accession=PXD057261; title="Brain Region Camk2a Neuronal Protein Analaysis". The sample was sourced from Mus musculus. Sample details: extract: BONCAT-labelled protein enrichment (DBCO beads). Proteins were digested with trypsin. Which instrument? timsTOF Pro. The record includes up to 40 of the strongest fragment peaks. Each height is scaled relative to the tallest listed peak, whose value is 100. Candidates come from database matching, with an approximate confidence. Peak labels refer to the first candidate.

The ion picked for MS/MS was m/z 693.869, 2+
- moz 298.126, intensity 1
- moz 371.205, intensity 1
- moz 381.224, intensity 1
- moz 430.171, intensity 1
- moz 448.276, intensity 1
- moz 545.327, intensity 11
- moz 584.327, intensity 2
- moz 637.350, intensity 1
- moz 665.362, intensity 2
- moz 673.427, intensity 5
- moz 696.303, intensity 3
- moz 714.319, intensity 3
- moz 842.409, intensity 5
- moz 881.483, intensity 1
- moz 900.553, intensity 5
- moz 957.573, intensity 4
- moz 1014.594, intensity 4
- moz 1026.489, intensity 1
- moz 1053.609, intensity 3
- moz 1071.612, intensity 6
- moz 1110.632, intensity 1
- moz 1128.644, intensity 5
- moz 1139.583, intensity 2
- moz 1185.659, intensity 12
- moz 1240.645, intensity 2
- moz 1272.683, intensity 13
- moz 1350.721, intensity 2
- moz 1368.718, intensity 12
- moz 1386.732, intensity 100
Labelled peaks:
- b7, 430.171
- y4, 448.276
- y5, 545.327
- y14-H2O++, 584.327
- y16++, 665.362
- y6, 673.427
- b11-H2O, 696.303
- b11, 714.319
- b12, 842.409
- y9, 900.553
- y10, 957.573
- y11, 1014.594
- b14, 1026.489
- y12-H2O, 1053.609
- y12, 1071.612
- y13-H2O, 1110.632
- y13, 1128.644
- b15, 1139.583
- y14, 1185.659
- b16, 1240.645
- y15, 1272.683
- precursor, 1386.732
Likeliest peptide: GGSGGGGGGGLKPSITK
Estimated probability: 0.99
Not ruled out: none
Calculated mass: 1385.7263 Da
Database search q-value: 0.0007
Protein: Ras/Rap GTPase-activating protein SynGAP (Syngap1, F6SEU4)
Termini: one end was not made by the enzyme